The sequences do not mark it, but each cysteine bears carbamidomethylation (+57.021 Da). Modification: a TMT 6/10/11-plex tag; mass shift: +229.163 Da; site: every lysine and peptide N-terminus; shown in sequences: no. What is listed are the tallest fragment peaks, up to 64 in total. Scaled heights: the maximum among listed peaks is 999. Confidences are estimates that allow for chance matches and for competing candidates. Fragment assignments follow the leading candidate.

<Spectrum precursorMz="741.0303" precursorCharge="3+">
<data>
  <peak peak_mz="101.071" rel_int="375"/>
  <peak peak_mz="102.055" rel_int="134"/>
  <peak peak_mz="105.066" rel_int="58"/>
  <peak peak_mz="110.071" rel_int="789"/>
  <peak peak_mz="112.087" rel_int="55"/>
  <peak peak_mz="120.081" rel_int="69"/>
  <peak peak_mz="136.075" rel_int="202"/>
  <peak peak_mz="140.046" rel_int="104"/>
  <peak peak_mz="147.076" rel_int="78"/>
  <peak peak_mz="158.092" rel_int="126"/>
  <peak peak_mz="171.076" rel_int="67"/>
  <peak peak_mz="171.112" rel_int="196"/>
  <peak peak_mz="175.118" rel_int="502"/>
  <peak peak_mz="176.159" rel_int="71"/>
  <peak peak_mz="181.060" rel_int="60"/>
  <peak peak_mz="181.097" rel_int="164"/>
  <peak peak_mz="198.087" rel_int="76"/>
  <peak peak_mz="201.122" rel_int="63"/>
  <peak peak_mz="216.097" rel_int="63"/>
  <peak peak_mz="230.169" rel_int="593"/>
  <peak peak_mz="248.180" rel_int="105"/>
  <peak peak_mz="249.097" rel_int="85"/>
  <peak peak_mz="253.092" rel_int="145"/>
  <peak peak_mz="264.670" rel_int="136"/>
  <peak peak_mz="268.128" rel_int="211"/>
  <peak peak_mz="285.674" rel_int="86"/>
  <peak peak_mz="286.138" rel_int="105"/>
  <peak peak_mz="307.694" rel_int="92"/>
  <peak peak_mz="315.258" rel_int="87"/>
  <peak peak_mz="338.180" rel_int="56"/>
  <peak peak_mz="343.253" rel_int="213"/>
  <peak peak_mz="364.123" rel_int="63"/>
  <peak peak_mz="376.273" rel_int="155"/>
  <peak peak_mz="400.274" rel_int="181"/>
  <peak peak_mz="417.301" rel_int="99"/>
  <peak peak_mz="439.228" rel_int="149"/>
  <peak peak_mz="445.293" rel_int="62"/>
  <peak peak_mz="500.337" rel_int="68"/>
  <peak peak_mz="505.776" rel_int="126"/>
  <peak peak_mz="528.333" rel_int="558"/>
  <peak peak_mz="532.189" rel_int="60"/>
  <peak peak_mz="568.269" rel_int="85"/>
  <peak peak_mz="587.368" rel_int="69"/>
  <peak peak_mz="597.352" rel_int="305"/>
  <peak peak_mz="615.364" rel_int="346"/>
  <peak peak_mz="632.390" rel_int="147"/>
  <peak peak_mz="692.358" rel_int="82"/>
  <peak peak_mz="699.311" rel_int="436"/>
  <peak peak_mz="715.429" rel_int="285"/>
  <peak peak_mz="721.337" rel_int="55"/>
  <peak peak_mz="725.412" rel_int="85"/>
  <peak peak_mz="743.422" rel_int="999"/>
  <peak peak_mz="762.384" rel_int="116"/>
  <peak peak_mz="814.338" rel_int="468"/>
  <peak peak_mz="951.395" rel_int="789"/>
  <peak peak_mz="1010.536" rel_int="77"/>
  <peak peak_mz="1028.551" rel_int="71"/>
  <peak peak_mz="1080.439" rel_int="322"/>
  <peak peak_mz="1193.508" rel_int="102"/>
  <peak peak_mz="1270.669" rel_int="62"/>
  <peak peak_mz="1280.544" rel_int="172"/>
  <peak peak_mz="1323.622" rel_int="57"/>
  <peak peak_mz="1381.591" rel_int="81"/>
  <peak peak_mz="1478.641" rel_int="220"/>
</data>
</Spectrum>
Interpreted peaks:
* 101.07 = imm. Q
* 102.06 = imm. E
* 110.07 = imm. H
* 112.09 = imm. R-NH3
* 136.08 = imm. Y
* 158.09 = y(1)-NH3
* 175.12 = y(1)
* 198.09 = int QS-H2O
* 201.12 = int SL
* 216.10 = int QS
* 230.17 = cleaved tag
* 253.09 = int HD
* 268.13 = int PTS-H2O
* 286.14 = int PTS
* 315.26 = a(1)
* 338.18 = y(2)
* 343.25 = b(1)
* 400.27 = b(2)
* 439.23 = y(3)
* 500.34 = a(3)
* 528.33 = b(3)
* 568.27 = y(4)
* 587.37 = a(4)
* 597.35 = b(4)-H2O
* 615.36 = b(4)
* 699.31 = y(5)
* 715.43 = a(5)
* 725.41 = b(5)-H2O
* 743.42 = b(5)
* 814.34 = y(6)
* 951.40 = y(7)
* 1010.54 = b(8)-H2O
* 1028.55 = b(8)
* 1080.44 = y(8)
* 1193.51 = y(9)
* 1270.67 = b(10)
* 1280.54 = y(10)
* 1381.59 = y(11)
* 1478.64 = y(12)
Proposed peptide: LGQSQPTSLEHDMETYR, probability 99%
Modifications: only the fixed ones
Formula: C91[13C]4H150N25[15N]O33S
Calculated monoisotopic mass: 2220.0684 Da
Precursor error: +0.3 ppm
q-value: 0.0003
Protein: transketolase (NEMVEDRAFT_v1g162417, A7RT86)
Observed mass: 2220.069 Da

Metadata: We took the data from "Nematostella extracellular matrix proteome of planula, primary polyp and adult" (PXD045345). The sample originates from Nematostella vectensis. Experimental condition: material: decellularized mesoglea (extracellular matrix). Digestion: trypsin. Note that the instrument was Q Exactive.